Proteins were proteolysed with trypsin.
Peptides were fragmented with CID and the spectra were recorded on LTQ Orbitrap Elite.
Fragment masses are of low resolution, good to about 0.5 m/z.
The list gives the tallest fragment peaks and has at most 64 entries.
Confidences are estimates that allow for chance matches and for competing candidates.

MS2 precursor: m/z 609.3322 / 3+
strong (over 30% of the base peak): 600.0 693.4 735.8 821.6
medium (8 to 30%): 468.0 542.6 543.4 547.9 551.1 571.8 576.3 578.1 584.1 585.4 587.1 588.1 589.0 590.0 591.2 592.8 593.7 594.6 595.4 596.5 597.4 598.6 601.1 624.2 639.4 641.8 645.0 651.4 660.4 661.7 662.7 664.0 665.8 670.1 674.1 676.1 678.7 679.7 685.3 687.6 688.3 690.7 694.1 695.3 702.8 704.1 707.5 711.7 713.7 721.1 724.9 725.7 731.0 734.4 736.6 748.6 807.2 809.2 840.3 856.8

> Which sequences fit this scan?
{"LASEFKSEVKIFNGEK": "firm"}

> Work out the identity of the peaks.
468.0: y8^2+; 690.7: b12^2+; 707.5: y6; 713.7: y12^2+; 821.6: y14^2+